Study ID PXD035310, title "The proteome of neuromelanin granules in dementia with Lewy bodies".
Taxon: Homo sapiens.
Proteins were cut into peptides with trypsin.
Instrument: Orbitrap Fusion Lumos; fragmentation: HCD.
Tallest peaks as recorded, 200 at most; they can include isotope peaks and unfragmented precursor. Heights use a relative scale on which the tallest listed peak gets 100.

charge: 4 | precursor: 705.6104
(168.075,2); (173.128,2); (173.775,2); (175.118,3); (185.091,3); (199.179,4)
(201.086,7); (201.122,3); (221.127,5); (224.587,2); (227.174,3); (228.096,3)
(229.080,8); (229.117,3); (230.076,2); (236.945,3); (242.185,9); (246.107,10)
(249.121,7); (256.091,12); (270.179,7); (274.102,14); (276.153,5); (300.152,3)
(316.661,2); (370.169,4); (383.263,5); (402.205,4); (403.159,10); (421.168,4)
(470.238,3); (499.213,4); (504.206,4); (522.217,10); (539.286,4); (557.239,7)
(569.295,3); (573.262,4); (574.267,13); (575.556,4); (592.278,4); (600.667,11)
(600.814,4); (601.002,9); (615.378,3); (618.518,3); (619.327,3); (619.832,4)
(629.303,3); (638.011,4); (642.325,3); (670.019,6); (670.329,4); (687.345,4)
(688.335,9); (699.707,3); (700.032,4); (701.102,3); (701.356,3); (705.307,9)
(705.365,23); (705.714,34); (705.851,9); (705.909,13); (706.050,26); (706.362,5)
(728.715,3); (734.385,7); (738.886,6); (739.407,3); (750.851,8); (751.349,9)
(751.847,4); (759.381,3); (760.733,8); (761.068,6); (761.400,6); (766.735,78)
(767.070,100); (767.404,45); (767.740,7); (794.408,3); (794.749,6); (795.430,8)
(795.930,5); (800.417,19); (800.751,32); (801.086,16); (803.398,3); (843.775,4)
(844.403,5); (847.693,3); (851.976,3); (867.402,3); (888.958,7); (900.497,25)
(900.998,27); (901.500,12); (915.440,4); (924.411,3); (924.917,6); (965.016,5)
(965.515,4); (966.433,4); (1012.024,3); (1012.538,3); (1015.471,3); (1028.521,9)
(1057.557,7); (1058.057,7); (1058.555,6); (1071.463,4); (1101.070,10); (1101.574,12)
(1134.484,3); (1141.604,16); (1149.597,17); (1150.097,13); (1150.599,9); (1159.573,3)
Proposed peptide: (+57.02)-DTFTPSGQEPILTEKETELKLEEK
Est. probability: 0.40
Measured neutral mass: 2818.412 Da
Explained peaks: 767.070 = y20+++ isotope | 766.735 = y20+++ | 767.404 = y20+++ 2nd isotope | 800.751 = y21+++ isotope | 900.998 = y15++ isotope | 900.497 = y15++ | 800.417 = y21+++ | 1149.597 = y20++ | 801.086 = y21+++ 2nd isotope | 274.102 = b2+ | 1150.097 = y20++ isotope | 1101.574 = y19++ isotope | 256.091 = b2-H2O+ | 901.500 = y15++ 2nd isotope | 600.667 = y15+++ | 522.217 = b4+ | 403.159 = b3-H2O+ | 246.107 = a2+ | 1101.070 = y19++ | 1150.599 = y20++ 2nd isotope | 601.002 = y15+++ isotope | 242.185 = int(LK) | 795.430 = y13++ | 767.740 = y20+++ 3rd isotope | 1057.557 = y18++ | 734.385 = y19+++ | 1058.057 = y18++ isotope | 249.121 = int(TF) | 1058.555 = y18++ 2nd isotope | 738.886 = y12++ | 965.016 = y16++ | 795.930 = y13++ isotope | 276.153 = y2+ | 221.127 = int(TF-CO) | 499.213 = int(PSGQE) | 370.169 = int(PSGQ) | 421.168 = b3+ | 965.515 = y16++ isotope | 504.206 = b4-H2O+ | 199.179 = int(IL-CO) | 701.102 = p-H2O++++ | 851.976 = y14++ | 227.174 = int(IL) | 701.356 = p-NH3++++ | 185.091 = int(PS)